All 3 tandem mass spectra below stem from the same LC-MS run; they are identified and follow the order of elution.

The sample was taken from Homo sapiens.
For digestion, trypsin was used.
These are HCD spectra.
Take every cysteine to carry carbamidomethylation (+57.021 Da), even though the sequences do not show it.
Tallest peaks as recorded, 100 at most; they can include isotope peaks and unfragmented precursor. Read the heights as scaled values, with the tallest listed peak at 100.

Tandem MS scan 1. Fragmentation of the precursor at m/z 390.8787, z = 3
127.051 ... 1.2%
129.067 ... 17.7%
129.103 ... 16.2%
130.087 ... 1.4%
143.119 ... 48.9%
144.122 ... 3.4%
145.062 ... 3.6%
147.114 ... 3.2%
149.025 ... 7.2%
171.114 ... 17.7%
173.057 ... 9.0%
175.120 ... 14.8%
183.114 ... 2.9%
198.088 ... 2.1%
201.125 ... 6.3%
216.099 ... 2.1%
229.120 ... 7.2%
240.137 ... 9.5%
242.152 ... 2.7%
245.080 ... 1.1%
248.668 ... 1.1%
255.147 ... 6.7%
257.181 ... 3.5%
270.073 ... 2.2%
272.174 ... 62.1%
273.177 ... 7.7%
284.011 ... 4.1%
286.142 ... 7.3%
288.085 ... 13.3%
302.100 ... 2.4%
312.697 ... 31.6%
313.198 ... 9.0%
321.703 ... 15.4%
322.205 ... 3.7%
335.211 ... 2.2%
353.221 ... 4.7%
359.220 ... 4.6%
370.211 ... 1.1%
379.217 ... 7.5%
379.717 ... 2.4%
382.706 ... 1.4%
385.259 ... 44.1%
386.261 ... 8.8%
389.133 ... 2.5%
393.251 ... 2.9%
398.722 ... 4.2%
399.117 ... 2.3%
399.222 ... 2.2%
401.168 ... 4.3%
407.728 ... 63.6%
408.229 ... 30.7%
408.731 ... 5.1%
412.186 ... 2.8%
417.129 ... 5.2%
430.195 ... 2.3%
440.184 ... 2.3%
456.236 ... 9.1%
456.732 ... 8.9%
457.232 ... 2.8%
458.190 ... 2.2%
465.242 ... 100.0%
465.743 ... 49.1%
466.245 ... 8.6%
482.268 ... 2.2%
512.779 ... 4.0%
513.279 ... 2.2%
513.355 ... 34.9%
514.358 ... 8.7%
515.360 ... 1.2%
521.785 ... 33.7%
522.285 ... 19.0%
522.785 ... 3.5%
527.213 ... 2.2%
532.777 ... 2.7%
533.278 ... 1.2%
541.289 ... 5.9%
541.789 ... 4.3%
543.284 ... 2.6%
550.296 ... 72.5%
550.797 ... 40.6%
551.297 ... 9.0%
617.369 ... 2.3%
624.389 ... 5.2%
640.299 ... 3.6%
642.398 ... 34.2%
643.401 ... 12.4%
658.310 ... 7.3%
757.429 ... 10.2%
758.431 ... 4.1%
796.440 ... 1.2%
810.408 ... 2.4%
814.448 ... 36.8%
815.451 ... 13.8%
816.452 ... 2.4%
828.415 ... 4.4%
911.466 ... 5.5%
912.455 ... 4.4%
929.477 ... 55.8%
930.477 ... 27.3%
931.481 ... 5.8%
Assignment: AGLDGDEKLPR, probability 99%
Formula: C49H83N15O18
Bond coverage: 10 of 10
Marked peaks:
- 129.067: b2
- 143.119: int. GL-CO
- 144.122: int. GL-CO+i
- 145.062: int. DG-CO
- 171.114: int. GL
- 173.057: int. DG
- 175.120: y1
- 201.125: int. LD-CO
- 229.120: int. LD
- 242.152: b3
- 245.080: int. DE
- 248.668: y4-NH3(2+)
- 255.147: y2-NH3
- 257.181: y4(2+)
- 272.174: y2
- 273.177: y2+i
- 286.142: int. GLD
- 288.085: int. DGD
- 302.100: int. GDE
- 312.697: y5-H2O(2+)
- 313.198: y5-H2O(2+)+i
- 321.703: y5(2+)
- 322.205: y5(2+)+i
- 370.211: y6-H2O(2+)
- 379.217: y6(2+)
- 379.717: y6(2+)+i
- 385.259: y3
- 386.261: y3+i
- 398.722: y7-H2O(2+)
- 399.222: y7-H2O(2+)+i
- 401.168: int. LDGD
- 407.728: y7(2+)
- 408.229: y7(2+)+i
- 408.731: y7(2+)+2i
- 417.129: int. DGDE
- 430.195: int. GDEK
- 456.236: y8-H2O(2+)
- 456.732: y8-NH3(2+)
- 457.232: y8-NH3(2+)+i
- 465.242: y8(2+)
- 465.743: y8(2+)+i
- 466.245: y8(2+)+2i
- 512.779: y9-H2O(2+)
- 513.279: y9-H2O(2+)+i
- 513.355: y4
- 514.358: y4+i
- 515.360: y4+2i
- 521.785: y9(2+)
- 522.285: y9(2+)+i
- 522.785: y9(2+)+2i
- 541.289: y10-H2O(2+)
- 541.789: y10-H2O(2+)+i
- 550.296: y10(2+)
- 550.797: y10(2+)+i
- 551.297: y10(2+)+2i
- 624.389: y5-H2O
- 642.398: y5
- 643.401: y5+i
- 757.429: y6
- 758.431: y6+i
- 796.440: y7-H2O
- 814.448: y7
- 815.451: y7+i
- 816.452: y7+2i
- 911.466: y8-H2O
- 912.455: y8-NH3
- 929.477: y8
- 930.477: y8+i
- 931.481: y8+2i

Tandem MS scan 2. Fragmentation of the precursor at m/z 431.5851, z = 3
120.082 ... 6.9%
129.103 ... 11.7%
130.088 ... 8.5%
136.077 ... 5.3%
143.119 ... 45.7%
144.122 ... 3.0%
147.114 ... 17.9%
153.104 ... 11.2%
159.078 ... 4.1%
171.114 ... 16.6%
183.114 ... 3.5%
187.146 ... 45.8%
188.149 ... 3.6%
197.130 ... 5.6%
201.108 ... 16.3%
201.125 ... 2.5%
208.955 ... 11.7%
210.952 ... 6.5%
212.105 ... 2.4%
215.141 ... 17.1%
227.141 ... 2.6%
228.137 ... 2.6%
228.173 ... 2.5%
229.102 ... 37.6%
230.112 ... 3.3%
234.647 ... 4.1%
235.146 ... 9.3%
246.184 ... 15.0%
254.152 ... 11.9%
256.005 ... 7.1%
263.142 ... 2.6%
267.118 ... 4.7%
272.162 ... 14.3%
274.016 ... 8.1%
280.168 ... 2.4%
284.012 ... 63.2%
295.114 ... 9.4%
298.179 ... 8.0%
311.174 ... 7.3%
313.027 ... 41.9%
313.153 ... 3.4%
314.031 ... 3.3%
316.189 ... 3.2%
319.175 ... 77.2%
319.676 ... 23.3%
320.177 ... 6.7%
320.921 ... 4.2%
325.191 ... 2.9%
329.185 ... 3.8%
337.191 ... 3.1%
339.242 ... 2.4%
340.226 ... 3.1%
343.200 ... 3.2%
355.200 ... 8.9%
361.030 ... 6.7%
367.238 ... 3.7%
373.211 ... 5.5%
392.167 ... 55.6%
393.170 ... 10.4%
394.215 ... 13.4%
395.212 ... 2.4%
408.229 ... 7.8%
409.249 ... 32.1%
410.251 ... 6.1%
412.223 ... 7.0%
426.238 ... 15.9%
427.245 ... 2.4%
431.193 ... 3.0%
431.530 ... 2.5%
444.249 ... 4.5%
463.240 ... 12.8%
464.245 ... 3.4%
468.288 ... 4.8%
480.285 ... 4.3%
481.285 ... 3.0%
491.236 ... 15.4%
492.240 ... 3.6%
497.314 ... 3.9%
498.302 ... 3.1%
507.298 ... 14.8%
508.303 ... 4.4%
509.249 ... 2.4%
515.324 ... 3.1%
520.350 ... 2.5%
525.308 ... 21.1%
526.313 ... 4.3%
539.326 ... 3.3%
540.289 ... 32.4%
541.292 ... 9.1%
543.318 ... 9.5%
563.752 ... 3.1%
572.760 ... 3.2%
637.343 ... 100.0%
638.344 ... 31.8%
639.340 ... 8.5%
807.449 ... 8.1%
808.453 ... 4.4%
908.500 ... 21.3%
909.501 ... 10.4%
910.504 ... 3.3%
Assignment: AVTLTGLPMYVK, probability 99%
Formula: C60H101N13O16S
Bond coverage: 10 of 11
Marked peaks:
- 129.103: y1-H2O
- 130.088: y1-NH3
- 136.077: Y immonium
- 143.119: a2
- 144.122: a2+i
- 147.114: y1
- 153.104: b2-H2O
- 159.078: int. TG
- 171.114: b2
- 183.114: int. VT-H2O
- 187.146: int. TL-CO
- 188.149: int. TL-CO+i
- 197.130: int. TL-H2O
- 201.108: int. PM-CO
- 201.125: int. VT
- 215.141: int. TL
- 228.173: y2-H2O
- 229.102: int. PM
- 235.146: int. YV-CO
- 246.184: y2
- 254.152: b3-H2O
- 263.142: int. YV
- 267.118: int. MY-CO
- 272.162: b3
- 295.114: int. MY
- 298.179: int. TLT-H2O
- 316.189: int. TLT
- 319.175: y5(2+)
- 319.676: y5(2+)+i
- 320.177: y5(2+)+2i
- 367.238: b4-H2O
- 373.211: int. TLTG
- 392.167: int. PMY
- 393.170: int. PMY+i
- 409.249: y3
- 410.251: y3+i
- 468.288: b5-H2O
- 491.236: int. PMYV
- 492.240: int. PMYV+i
- 515.324: a6
- 525.308: b6-H2O
- 526.313: b6-H2O+i
- 540.289: y4
- 541.292: y4+i
- 543.318: b6
- 637.343: y5
- 638.344: y5+i
- 807.449: y7
- 808.453: y7+i
- 908.500: y8
- 909.501: y8+i
- 910.504: y8+2i

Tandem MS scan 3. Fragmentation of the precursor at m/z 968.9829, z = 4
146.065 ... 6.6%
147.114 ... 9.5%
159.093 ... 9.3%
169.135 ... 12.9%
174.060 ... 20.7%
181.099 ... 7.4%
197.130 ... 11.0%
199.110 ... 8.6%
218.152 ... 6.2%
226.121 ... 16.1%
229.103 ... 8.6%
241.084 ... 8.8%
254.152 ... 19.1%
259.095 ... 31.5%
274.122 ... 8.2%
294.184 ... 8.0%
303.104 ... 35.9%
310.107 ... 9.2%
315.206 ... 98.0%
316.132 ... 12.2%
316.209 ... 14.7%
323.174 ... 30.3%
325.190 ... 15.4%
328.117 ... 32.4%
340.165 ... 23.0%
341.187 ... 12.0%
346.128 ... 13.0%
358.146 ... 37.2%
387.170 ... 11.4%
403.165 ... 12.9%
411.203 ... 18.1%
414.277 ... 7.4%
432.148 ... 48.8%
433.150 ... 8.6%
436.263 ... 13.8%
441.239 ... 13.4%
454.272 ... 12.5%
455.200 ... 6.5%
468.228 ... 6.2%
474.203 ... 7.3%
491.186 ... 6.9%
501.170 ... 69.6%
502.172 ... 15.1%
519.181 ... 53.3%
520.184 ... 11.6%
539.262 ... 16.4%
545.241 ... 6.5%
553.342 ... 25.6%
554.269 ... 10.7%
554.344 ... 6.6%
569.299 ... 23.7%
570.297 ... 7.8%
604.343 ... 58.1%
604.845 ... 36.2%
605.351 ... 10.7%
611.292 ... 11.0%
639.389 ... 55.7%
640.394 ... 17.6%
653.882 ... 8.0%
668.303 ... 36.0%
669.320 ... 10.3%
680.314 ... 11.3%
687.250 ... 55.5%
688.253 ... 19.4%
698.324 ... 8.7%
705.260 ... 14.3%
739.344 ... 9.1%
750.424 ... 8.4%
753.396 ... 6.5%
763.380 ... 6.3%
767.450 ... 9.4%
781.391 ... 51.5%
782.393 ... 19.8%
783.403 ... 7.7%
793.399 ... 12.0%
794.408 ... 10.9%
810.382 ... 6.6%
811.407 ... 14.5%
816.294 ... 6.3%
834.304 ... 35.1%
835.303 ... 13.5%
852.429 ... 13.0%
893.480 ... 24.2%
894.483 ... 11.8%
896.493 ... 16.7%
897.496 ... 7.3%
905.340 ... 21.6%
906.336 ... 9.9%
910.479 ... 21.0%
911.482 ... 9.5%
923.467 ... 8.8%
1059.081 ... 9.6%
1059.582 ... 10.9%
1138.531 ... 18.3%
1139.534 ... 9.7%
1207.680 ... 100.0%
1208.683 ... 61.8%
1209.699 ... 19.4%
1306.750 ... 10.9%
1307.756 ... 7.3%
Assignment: (ac)-MEESWEAAPGGQAGAELPMEPVGSLVPTLEQPQVPAK, probability 99%
Formula: C170H266N42O57S2
Bond coverage: 17 of 36
Marked peaks:
- 146.065: a1
- 147.114: y1
- 159.093: W immonium
- 169.135: int. PV-CO
- 174.060: b1
- 181.099: int. PT-H2O
- 197.130: int. PV
- 199.110: int. PT
- 218.152: y2
- 226.121: int. QP
- 229.103: int. PM
- 241.084: int. EE-H2O
- 254.152: int. PVG
- 259.095: int. EE
- 274.122: int. SW
- 303.104: b2
- 315.206: y3
- 316.132: int. WE
- 316.209: y3+i
- 325.190: int. PQV
- 328.117: int. EES-H2O
- 340.165: int. PGGQ
- 341.187: int. PVGS
- 346.128: int. EES
- 358.146: int. PME
- 387.170: int. WEA
- 403.165: int. ESW
- 411.203: int. PGGQA
- 414.277: y4
- 432.148: b3
- 433.150: b3+i
- 441.239: int. PTLE
- 454.272: int. PVGSL
- 455.200: int. PMEP
- 468.228: int. PGGQAG
- 474.203: int. SWEA
- 491.186: a4
- 501.170: b4-H2O
- 502.172: b4-H2O+i
- 519.181: b4
- 520.184: b4+i
- 553.342: int. PVGSLV
- 554.269: int. PMEPV
- 554.344: int. PVGSLV+i
- 569.299: int. PTLEQ
- 570.297: int. PTLEQ+i
- 604.343: y11(2+)
- 604.845: y11(2+)+i
- 605.351: y11(2+)+2i
- 611.292: int. PMEPVG
- 639.389: y6
- 640.394: y6+i
- 653.882: y12(2+)
- 687.250: b5-H2O
- 688.253: b5-H2O+i
- 705.260: b5
- 750.424: y7-NH3
- 767.450: y7
- 816.294: b6-H2O
- 834.304: b6
- 835.303: b6+i
- 896.493: y8
- 897.496: y8+i
- 905.340: b7
- 906.336: b7+i
- 1059.081: y20(2+)
- 1059.582: y20(2+)+i
- 1207.680: y11
- 1208.683: y11+i
- 1306.750: y12
- 1307.756: y12+i